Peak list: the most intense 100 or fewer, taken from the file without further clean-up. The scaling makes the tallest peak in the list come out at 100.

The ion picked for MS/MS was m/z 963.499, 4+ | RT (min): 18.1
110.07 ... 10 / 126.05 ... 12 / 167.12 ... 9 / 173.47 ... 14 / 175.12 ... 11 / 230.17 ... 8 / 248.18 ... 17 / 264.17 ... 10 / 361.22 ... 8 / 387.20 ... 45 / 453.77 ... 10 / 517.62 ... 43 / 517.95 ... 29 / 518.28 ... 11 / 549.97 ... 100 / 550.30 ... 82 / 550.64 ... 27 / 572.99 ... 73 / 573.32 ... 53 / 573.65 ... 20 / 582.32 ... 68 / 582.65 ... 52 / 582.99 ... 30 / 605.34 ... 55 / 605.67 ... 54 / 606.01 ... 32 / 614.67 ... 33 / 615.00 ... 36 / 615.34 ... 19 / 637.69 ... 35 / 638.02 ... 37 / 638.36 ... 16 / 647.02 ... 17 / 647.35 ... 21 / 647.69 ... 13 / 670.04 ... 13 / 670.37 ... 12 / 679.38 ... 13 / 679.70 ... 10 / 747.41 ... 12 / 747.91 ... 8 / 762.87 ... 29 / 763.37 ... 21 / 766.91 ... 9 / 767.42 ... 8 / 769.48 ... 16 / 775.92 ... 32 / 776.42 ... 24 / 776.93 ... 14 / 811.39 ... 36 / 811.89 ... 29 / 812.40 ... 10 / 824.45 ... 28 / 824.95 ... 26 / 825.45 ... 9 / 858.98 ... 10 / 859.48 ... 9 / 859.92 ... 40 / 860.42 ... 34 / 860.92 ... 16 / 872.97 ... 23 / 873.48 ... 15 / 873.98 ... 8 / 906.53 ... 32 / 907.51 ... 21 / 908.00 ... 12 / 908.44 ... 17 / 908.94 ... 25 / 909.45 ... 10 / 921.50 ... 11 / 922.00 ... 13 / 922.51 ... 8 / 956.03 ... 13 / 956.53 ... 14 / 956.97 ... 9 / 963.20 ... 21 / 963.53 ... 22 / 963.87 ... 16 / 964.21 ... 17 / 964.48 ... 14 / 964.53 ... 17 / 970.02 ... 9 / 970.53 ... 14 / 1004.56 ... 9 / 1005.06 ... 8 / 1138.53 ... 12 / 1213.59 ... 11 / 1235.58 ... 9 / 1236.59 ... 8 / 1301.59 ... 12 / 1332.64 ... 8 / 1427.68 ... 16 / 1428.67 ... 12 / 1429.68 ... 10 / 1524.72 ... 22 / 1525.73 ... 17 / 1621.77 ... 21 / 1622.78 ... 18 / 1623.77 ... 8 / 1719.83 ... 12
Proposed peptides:
* [TMT6plex]-ALVQQHPPQQHGPPPPPPPPPPASNNLSELDPDR (prob. 0.99)
Molecular formula: C169[13C]4H265N48[15N]O51 | Calculated monoisotopic mass: 3849.9754 Da | Protein's organism: Chaetomium thermophilum
What each peak is:
y1	175.12
y3	387.20
y13	1427.68
y14	1524.72
y14^2	762.87
y15	1621.77
y15^2	811.39
y16^2	859.92
y17^2	908.44
y18^2	956.97
b5	769.48
b6	906.53
b6^2	453.77
b11^2	747.41
b12^2	775.92
b12^3	517.62
b13^2	824.45
b13^3	549.97
b14^2	872.97
b14^3	582.32
b15^2	921.50
b15^3	614.67
b16^2	970.02
b16^3	647.02
b17^3	679.38
b12-H2O^2	766.91
immonium H	110.07
whole tag	230.17
b12^3+i	517.95
b12^3+2i	518.28
b13^3+i	550.30
b13^3+2i	550.64
b14^3+i	582.65
b14^3+2i	582.99
b15^3+i	615.00
b15^3+2i	615.34
b16^3+i	647.35
b16^3+2i	647.69
b11^2+i	747.91
y14^2+i	763.37
b12-H2O^2+i	767.42
b12^2+i	776.42
b12^2+2i	776.93
y15^2+i	811.89
y15^2+2i	812.40
b13^2+i	824.95
b13^2+2i	825.45
y16^2+i	860.42
y16^2+2i	860.92
b14^2+i	873.48
b14^2+2i	873.98
y17^2+i	908.94
y17^2+2i	909.45
b15^2+i	922.00
b15^2+2i	922.51
b16^2+i	970.53
y13+i	1428.67
y13+2i	1429.68
y14+i	1525.73
y15+i	1622.78
y15+2i	1623.77

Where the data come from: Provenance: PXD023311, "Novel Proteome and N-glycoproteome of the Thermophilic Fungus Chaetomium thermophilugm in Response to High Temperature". In terms of species, the sample is from Thermochaetoides thermophila. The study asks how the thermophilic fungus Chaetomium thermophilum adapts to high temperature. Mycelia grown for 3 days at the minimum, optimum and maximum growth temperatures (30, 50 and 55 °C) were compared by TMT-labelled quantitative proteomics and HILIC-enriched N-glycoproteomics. Sample conditions: strain: CGMCC 3.17990; material: mycelium; medium: CCM medium; time: 3 days growth; temperature: 30, 50 and 55 °C mixed in one TMT set; fraction: 14. Protein cleavage by trypsin. Peptides were fragmented with HCD and the spectra were recorded on Q Exactive Plus.